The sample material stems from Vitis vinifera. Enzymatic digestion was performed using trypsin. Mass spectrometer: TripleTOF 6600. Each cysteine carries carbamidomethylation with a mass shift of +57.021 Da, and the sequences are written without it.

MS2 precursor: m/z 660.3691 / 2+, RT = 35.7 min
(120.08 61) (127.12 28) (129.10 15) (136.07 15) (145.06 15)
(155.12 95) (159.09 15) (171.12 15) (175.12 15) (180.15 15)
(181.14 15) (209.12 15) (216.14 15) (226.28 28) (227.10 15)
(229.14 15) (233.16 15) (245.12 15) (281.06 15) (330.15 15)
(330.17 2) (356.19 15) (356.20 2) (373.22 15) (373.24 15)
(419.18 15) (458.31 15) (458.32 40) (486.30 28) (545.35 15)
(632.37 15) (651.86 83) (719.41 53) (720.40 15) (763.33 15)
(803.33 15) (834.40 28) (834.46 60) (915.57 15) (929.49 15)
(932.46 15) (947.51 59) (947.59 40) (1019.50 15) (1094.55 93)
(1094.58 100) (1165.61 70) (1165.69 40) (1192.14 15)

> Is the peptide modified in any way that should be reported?
Yes, it has an acetaldehyde adduct on the N-terminus.

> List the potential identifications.
(+26)-KAFIDSSISVAR (high)

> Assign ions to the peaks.
| m/z | ion |
|---|---|
| 120.08 | immonium F |
| 127.12 | a1 |
| 155.12 | b1 |
| 171.12 | internal VA |
| 175.12 | y1 |
| 209.12 | b2-NH3 |
| 229.14 | y2-NH3 |
| 356.20 | b3-NH3 |
| 373.22 | b3 |
| 458.32 | a4 |
| 486.30 | b4 |
| 545.35 | y5 |
| 632.37 | y6 |
| 651.86 | prec-NH3++ |
| 719.41 | y7 |
| 720.40 | y7 isotope |
| 834.46 | y8 |
| 929.49 | y9-H2O |
| 947.51 | y9 |
| 1094.58 | y10 |
| 1165.61 | y11 |

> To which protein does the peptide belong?
Chitotriosidase-1 (CHIT1_8, A0A438C8K0), residues 164 to 175; the same sequence is also encoded elsewhere (other genes: 2).

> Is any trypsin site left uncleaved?
Total missed: 1 (after K1).